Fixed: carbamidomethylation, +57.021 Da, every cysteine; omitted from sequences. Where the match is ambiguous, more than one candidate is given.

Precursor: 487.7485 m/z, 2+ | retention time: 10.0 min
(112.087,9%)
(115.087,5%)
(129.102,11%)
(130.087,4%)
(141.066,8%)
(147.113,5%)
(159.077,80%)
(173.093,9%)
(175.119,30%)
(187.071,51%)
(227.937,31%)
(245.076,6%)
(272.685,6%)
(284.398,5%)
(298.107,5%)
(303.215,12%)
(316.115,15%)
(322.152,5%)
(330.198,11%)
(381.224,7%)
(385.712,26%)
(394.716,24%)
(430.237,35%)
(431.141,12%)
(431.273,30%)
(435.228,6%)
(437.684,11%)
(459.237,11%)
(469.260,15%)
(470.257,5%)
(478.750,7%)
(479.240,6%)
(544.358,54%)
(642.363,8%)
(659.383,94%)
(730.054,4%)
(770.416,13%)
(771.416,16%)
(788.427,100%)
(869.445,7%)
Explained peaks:
* 175.12 = y1
* 303.22 = y2
* 431.27 = y3
* 544.36 = y4
* 272.69 = y4^2
* 659.38 = y5
* 330.20 = y5^2
* 788.43 = y6
* 394.72 = y6^2
* 430.24 = y7^2
* 187.07 = b2
* 316.12 = b3
* 431.14 = b4
* 642.36 = y5-NH3
* 770.42 = y6-H2O
* 385.71 = y6-H2O^2
* 298.11 = b3-H2O
* 159.08 = a2
* 478.75 = precursor-H2O^2
* 479.24 = precursor-NH3^2
* 245.08 = internal-ED
* 112.09 = imm(R-NH3)
Possible sequences:
1) DAEDLQKR	0.99
Mods: none | Calculated mass: 973.4829 Da | Mass error: -0.4 ppm | Bond coverage: 7 of 7 | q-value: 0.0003 | Neutral mass: 973.482 Da | Order taken from the database: none

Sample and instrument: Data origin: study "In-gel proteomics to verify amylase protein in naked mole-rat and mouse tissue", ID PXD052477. Species listed for the study: Mus musculus and Heterocephalus glaber. The proteins were cleaved with trypsin. Measured on Orbitrap Exploris 480 (HCD).